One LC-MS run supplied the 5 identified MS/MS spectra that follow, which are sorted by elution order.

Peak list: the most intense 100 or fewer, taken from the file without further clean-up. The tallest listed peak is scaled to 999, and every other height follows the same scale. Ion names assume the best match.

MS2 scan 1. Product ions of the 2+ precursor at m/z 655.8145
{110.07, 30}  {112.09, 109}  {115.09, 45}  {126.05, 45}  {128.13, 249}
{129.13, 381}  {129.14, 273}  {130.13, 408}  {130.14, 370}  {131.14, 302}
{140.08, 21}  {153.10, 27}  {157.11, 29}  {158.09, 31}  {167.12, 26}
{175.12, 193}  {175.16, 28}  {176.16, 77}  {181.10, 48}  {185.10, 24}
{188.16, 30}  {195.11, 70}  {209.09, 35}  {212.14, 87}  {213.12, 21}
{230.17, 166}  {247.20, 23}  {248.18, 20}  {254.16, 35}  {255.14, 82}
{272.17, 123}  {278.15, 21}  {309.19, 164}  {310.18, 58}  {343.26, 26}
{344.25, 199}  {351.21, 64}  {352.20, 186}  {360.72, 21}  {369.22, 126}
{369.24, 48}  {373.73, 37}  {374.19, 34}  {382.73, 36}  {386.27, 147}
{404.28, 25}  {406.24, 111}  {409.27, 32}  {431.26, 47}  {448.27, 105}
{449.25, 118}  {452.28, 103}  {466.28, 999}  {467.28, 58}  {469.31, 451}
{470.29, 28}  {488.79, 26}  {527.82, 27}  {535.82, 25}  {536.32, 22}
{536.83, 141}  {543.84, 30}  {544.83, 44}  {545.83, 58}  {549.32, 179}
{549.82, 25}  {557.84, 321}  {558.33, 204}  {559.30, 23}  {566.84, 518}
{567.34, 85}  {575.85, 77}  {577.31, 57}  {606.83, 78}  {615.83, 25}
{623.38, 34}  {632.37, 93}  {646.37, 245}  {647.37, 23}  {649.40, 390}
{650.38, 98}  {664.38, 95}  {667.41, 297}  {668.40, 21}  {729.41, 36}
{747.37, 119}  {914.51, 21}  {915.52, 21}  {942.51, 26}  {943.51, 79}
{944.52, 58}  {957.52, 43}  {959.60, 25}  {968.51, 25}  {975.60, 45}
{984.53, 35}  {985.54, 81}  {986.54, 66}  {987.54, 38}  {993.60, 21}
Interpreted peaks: 112.09: imm. R-NH3; 128.13: tag reporter; 129.13: tag reporter; 129.14: tag reporter; 130.13: tag reporter; 130.14: tag reporter; 131.14: tag reporter; 157.11: y1-H2O; 158.09: y1-NH3; 175.12: y1; 230.17: tag ion; 254.16: y2-H2O; 255.14: y2-NH3; 272.17: y2; 351.21: y3-H2O; 352.20: y3-NH3; 369.22: y3; 374.19: b4-H3PO4++; 386.27: b1; 448.27: y4-H2O; 449.25: y4-NH3; 466.28: y4; 467.28: y4 isotope; 469.31: b2-H3PO4; 606.83: precursor-H3PO4++; 646.37: y6-H3PO4; 647.37: y6-H3PO4 isotope; 747.37: b4-H3PO4
Potential peptides:
  [+229.1629]-RT[+79.9663]PT[+79.9663]PPPR	high

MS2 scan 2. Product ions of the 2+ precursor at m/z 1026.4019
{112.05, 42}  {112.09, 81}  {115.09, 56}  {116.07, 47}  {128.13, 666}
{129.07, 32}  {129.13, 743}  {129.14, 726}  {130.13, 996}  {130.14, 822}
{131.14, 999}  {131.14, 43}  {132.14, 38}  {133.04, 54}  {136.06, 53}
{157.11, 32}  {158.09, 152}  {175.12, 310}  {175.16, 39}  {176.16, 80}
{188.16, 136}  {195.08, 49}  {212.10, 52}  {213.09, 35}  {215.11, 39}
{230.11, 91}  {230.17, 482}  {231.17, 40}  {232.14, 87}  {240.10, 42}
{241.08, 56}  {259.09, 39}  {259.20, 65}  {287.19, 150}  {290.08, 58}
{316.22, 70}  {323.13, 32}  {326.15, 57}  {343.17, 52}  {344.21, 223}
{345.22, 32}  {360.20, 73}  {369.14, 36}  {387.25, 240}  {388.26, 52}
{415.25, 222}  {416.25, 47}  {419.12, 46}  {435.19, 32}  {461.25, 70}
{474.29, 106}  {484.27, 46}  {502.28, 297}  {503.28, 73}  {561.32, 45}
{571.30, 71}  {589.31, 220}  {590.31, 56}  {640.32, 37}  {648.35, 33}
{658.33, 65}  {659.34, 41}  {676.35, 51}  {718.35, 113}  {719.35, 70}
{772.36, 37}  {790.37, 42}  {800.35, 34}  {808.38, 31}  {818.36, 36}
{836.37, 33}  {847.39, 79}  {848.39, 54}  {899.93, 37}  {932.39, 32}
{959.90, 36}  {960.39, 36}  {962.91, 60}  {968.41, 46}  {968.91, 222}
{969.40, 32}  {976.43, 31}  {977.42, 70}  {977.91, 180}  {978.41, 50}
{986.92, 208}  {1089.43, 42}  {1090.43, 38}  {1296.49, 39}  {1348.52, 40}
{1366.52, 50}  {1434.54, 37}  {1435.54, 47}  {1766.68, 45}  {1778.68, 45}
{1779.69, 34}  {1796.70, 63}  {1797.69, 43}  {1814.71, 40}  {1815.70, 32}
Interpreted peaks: 112.09: imm. R-NH3; 128.13: tag reporter; 129.07: int(GA); 129.13: tag reporter; 129.14: tag reporter; 130.13: tag reporter; 130.14: tag reporter; 131.14: tag reporter; 131.14: tag reporter; 132.14: tag reporter isotope; 133.04: imm. C(cam); 157.11: y1-H2O; 158.09: y1-NH3; 175.12: y1; 212.10: int(QT-H2O); 215.11: y2-NH3; 230.11: int(QT); 230.17: tag ion; 231.17: tag ion isotope; 232.14: y2; 241.08: int(EE-H2O); 259.09: int(EE); 259.20: a1; 287.19: b1; 290.08: int(C[+57.0215]E); 316.22: a2; 343.17: y3-NH3; 344.21: b2; 345.22: b2 isotope; 360.20: y3; 387.25: a3; 388.26: a3 isotope; 415.25: b3; 416.25: b3 isotope; 419.12: int(C[+57.0215]EE); 461.25: y4; 474.29: a4; 484.27: b4-H2O; 502.28: b4; 503.28: b4 isotope; 571.30: b5-H3PO4; 589.31: y5; 590.31: y5 isotope; 658.33: b6-H3PO4; 659.34: b6-H3PO4 isotope; 718.35: y6; 719.35: y6 isotope; 818.36: b7-H3PO4; 847.39: y7; 848.39: y7 isotope; 976.43: y8; 977.42: precursor-H3PO4++; 1296.49: y10
Potential peptides:
  [+229.1629]-GGASS[+79.9663]SC[+57.0215]C[+57.0215]EEEQTQGR	fairly high
  [+229.1629]-GGASSS[+79.9663]C[+57.0215]C[+57.0215]EEEQTQGR	very low
Localization is not certain.

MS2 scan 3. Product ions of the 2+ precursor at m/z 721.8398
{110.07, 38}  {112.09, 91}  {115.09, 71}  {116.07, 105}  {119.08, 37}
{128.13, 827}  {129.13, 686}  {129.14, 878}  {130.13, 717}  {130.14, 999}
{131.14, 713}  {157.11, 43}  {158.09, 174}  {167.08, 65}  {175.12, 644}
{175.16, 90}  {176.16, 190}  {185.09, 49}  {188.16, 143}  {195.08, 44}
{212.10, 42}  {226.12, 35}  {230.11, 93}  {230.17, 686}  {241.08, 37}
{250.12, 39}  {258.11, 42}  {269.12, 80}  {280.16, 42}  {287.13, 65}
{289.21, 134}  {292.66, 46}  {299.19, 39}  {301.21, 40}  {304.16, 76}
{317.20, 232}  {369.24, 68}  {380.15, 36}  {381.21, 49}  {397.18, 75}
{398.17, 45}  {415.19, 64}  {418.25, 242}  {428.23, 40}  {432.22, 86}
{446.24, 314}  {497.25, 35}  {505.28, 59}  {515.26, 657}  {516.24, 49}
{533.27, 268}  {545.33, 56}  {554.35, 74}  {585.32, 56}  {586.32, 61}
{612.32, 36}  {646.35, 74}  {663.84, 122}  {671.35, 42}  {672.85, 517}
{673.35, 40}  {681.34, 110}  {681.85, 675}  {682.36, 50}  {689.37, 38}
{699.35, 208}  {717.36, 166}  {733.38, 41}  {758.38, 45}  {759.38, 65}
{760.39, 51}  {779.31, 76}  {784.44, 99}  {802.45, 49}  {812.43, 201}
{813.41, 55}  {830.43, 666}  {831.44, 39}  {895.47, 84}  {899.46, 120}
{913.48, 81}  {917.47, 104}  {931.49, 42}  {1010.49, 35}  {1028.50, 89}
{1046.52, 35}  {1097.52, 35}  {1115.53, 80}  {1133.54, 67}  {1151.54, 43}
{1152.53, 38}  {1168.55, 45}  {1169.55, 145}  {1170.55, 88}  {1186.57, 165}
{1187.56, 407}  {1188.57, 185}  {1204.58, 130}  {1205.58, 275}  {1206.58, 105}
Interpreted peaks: 112.09: imm. R-NH3; 128.13: tag reporter; 129.13: tag reporter; 129.14: tag reporter; 130.13: tag reporter; 130.14: tag reporter; 131.14: tag reporter; 157.11: y1-H2O; 158.09: y1-NH3; 167.08: int(PS-H2O); 175.12: y1; 185.09: int(PS); 212.10: int(TQ-H2O); 230.11: int(TQ); 230.17: tag ion; 258.11: int(QE); 287.13: y2-NH3; 289.21: a1; 304.16: y2; 317.20: b1; 415.19: y3-NH3; 418.25: a2; 428.23: b2-H2O; 432.22: y3; 446.24: b2; 515.26: b3-H3PO4; 516.24: y4-NH3; 612.32: b4-H3PO4; 646.35: y5; 672.85: precursor-H3PO4++; 673.35: precursor-H3PO4++ isotope; 699.35: b5-H3PO4; 733.38: y6; 779.31: b5-H2O; 812.43: b6-H3PO4; 813.41: y7-NH3; 830.43: y7; 831.44: y7 isotope; 899.46: y8-H3PO4; 913.48: b7-H3PO4; 1028.50: y9-H3PO4
Potential peptides:
  [+229.1629]-SES[+79.9663]PSLTQER	high

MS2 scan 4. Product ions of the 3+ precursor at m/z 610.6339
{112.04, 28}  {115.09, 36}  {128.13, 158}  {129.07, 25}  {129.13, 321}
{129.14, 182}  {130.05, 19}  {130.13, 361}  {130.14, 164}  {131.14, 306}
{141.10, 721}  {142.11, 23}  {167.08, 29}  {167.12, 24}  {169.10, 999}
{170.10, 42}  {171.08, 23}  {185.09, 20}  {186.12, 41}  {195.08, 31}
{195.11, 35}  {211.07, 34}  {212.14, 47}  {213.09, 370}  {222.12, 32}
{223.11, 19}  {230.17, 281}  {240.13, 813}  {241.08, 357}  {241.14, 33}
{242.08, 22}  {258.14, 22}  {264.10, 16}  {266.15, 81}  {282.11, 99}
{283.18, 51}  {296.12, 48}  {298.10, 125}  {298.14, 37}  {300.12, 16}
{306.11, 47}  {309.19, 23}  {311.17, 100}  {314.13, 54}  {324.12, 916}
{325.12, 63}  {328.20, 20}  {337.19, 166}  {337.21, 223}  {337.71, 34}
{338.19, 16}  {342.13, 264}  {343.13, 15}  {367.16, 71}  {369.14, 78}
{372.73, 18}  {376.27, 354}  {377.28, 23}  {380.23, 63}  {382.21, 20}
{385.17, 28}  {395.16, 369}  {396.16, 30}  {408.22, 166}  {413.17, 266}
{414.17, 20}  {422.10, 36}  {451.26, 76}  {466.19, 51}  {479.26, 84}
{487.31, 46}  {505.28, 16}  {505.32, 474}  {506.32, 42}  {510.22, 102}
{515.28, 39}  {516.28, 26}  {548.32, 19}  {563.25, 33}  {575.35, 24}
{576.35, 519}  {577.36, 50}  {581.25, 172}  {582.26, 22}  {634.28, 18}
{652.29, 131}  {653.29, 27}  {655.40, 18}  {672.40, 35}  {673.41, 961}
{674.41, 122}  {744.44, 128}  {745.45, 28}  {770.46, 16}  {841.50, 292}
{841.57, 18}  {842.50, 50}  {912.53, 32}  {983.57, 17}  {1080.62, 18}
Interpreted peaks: 128.13: tag reporter; 129.13: tag reporter; 129.14: tag reporter; 130.13: tag reporter; 130.14: tag reporter; 131.14: tag reporter; 230.17: tag ion; 240.13: int(APA); 241.08: b2-H3PO4; 241.14: int(APA) isotope; 242.08: b2-H3PO4 isotope; 266.15: int(PAP); 298.14: int(PAE); 311.17: int(APAA); 328.20: y4-H2O++; 337.19: int(PAAP); 337.21: y4++; 337.71: y4++ isotope; 338.19: int(PAAP) isotope; 342.13: b3-H3PO4; 343.13: b3-H3PO4 isotope; 372.73: y5++; 376.27: y1; 377.28: y1 isotope; 408.22: int(PAAPA); 413.17: b4-H3PO4; 414.17: b4-H3PO4 isotope; 422.10: b3-H2O; 479.26: int(PAAPAA); 487.31: y2-H2O; 505.28: int(PAAPAP); 505.32: y2; 506.32: y2 isotope; 510.22: b5-H3PO4; 576.35: y3; 577.36: y3 isotope; 581.25: b6-H3PO4; 582.26: b6-H3PO4 isotope; 652.29: b7-H3PO4; 653.29: b7-H3PO4 isotope; 655.40: y4-H2O; 673.41: y4; 674.41: y4 isotope; 744.44: y5; 745.45: y5 isotope; 841.50: y6; 842.50: y6 isotope; 912.53: y7; 983.57: y8; 1080.62: y9
Potential peptides:
  [+42.0106]-S[+79.9663]ETAPAAPAAPAPAEK[+229.1629]	fairly high
  [+42.0106]-SET[+79.9663]APAAPAAPAPAEK[+229.1629]	very low
Localization is not certain.

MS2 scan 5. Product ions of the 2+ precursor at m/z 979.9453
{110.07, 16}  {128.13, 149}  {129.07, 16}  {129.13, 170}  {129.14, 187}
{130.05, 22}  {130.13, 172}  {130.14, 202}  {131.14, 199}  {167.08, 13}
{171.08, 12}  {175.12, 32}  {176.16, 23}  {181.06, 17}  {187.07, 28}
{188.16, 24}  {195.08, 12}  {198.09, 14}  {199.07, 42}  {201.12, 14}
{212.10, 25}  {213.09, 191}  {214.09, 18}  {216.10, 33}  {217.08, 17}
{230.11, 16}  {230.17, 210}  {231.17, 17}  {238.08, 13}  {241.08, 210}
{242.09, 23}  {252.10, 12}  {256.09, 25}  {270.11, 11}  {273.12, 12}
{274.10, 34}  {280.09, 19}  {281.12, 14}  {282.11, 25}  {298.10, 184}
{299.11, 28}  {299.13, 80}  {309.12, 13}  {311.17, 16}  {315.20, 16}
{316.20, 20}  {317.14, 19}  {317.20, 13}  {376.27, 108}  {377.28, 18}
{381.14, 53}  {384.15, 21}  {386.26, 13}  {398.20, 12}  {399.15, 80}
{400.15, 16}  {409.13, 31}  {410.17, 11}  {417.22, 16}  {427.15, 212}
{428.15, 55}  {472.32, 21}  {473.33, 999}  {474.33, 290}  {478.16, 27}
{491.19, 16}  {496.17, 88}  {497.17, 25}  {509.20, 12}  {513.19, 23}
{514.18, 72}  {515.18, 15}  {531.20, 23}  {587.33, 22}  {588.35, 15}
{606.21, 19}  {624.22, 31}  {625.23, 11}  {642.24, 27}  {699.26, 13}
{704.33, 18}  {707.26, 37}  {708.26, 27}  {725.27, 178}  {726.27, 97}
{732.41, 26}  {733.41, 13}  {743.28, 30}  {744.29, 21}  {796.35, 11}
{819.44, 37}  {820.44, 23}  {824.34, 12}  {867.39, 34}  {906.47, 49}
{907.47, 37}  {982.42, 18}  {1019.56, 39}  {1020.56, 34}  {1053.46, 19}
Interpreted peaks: 128.13: tag reporter; 129.13: tag reporter; 129.14: tag reporter; 130.13: tag reporter; 130.14: tag reporter; 131.14: tag reporter; 187.07: int(EG); 198.09: int(SQ-H2O); 199.07: int(ES-H2O); 201.12: int(TV); 212.10: int(QT-H2O); 213.09: int(DP); 214.09: int(DP) isotope; 216.10: int(SQ); 217.08: int(ES); 230.11: int(QT); 230.17: tag ion; 231.17: tag ion isotope; 241.08: b2-H3PO4; 242.09: b2-H3PO4 isotope; 256.09: int(GES-H2O); 274.10: int(GES); 298.10: b3-H3PO4; 299.11: b3-H3PO4 isotope; 299.13: int(SQT-H2O); 317.14: int(SQT); 376.27: y1; 377.28: y1 isotope; 427.15: b4-H3PO4; 428.15: b4-H3PO4 isotope; 473.33: y2; 474.33: y2 isotope; 514.18: b5-H3PO4; 515.18: b5-H3PO4 isotope; 588.35: y3; 642.24: b6-H3PO4; 732.41: y5; 733.41: y5 isotope; 743.28: b7-H3PO4; 744.29: b7-H3PO4 isotope; 819.44: y6; 820.44: y6 isotope; 906.47: y7; 907.47: y7 isotope; 1019.56: y8; 1020.56: y8 isotope
Potential peptides:
  [+42.0106]-S[+79.9663]EGESQTVLSSGSDPK[+229.1629]	high

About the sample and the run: The specimen is from Homo sapiens. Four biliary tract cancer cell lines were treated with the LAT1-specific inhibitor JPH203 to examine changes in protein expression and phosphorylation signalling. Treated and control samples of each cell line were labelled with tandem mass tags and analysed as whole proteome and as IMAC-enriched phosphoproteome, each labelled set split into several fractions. The sample: strain: KKU-100; material: biliary tract cancer cells; extract: IMAC phosphopeptide enrichment. The digesting enzyme was trypsin. The instrument was Q Exactive.